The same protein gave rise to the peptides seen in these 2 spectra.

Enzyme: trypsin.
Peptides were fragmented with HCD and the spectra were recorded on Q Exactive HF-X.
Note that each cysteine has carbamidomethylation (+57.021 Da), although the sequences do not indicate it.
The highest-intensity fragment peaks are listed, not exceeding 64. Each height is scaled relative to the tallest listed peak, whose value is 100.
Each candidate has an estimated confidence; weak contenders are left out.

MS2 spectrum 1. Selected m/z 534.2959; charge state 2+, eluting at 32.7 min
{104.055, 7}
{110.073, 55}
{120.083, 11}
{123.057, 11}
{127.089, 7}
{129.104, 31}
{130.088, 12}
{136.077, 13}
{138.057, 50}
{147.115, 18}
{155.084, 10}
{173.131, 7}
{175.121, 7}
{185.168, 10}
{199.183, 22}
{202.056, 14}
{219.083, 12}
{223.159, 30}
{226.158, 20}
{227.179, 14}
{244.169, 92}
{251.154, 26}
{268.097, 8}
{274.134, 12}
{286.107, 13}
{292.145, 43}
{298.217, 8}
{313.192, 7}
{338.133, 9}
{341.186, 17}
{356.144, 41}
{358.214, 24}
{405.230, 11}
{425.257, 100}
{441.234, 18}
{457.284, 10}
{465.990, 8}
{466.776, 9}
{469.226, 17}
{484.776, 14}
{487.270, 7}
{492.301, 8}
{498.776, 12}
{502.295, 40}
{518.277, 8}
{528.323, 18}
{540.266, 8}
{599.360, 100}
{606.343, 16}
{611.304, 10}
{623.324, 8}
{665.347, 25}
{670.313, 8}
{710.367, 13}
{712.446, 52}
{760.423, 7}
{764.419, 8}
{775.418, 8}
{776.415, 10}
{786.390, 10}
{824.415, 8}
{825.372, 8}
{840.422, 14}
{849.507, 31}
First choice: AM[Oxidation]HIAAVNPK (confidence 0.99)
Peaks accounted for: 147.115 y1 | 244.169 y2 | 358.214 y3 | 457.284 y4 | 528.323 y5 | 599.360 y6 | 712.446 y7 | 849.507 y8 | 425.257 y8^2 | 498.776 y9^2 | 219.083 b2 | 356.144 b3 | 469.226 b4 | 540.266 b5 | 611.304 b6 | 824.415 b8 | 129.104 y1-18 | 130.088 y1-17 | 226.158 y2-18 | 341.186 y3-17 | 466.776 y9-64^2 | 155.084 b2-64 | 292.145 b3-64 | 338.133 b3-18 | 405.230 b4-64 | 760.423 b8-64 | 441.234 a4 | 502.295 prec-64^2 | 223.159 HI-28 internal | 251.154 HI internal | 104.055 immonium M | 110.073 immonium H

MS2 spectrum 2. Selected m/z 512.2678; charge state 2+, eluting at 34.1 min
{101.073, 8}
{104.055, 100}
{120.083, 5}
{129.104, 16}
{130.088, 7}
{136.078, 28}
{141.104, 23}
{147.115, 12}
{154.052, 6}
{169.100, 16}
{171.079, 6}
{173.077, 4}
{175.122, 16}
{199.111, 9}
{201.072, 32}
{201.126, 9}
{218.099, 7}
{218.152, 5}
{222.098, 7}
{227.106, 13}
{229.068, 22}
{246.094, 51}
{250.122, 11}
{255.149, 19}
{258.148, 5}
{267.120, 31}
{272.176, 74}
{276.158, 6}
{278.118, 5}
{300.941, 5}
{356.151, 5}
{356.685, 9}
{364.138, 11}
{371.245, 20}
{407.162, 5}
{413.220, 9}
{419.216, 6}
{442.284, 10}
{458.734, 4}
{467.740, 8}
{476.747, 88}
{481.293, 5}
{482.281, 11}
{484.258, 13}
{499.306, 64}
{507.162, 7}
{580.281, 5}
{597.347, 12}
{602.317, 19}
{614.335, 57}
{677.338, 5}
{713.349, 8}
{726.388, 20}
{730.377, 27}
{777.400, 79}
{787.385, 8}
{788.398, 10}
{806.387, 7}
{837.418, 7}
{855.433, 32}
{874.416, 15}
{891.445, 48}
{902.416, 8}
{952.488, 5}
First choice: APEELAHEK (confidence 0.99)
Peaks accounted for: 147.115 y1 | 276.158 y2 | 413.220 y3 | 484.258 y4 | 597.347 y5 | 726.388 y6 | 855.433 y7 | 952.488 y8 | 476.747 y8^2 | 169.100 b2 | 129.104 y1-18 | 130.088 y1-17 | 258.148 y2-18 | 837.418 y7-18 | 419.216 y7-18^2 | 467.740 y8-18^2 | 141.104 a2 | 356.151 PEE internal | 677.338 PEELAH internal

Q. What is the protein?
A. Elongation factor Ts (tsf, A0A1D2K631, Brochothrix thermosphacta).

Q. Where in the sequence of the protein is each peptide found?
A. AMHIAAVNPK (182-191), APEELAHEK (199-207).

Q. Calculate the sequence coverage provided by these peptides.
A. 19 of 294 residues; coverage 6%.